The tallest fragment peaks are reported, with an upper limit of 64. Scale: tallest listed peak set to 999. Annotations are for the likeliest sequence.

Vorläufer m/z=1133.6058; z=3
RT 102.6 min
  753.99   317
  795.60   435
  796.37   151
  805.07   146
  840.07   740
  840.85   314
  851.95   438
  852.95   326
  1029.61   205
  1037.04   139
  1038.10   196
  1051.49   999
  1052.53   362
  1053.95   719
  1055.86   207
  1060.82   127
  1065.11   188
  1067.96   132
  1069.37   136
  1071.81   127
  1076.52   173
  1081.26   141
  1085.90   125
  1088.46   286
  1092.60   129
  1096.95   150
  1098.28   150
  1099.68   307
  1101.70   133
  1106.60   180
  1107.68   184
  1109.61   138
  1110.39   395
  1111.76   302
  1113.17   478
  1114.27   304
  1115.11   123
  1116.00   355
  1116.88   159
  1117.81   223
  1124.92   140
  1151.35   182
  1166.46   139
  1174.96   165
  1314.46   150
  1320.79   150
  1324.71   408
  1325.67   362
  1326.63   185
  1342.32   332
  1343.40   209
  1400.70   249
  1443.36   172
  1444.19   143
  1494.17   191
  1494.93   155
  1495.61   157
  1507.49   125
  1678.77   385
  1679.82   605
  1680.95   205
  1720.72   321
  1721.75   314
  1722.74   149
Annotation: b13 2+ = 753.99 | y15 2+ = 840.07 | b15-H2O 2+ = 851.95 | b19 2+ = 1038.10 | y19 2+ = 1060.82 | b10 = 1166.46 | b24 2+ = 1320.79 | y11 = 1324.71 | y11 isotope = 1325.67 | y15 = 1678.77 | b15 = 1720.72 | b15 isotope = 1721.75
Potential peptides:
1. [+57.0215]-HLEGISDEDIINITLPTGVPILLELDENLR, probability 35%
2. other, probability 65%
Measured neutral mass: 3397.796 Da

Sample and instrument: Proteolysis: trypsin. Ion dissociation was performed by CID. Fragments were measured at unit resolution, so match them within 0.5 m/z.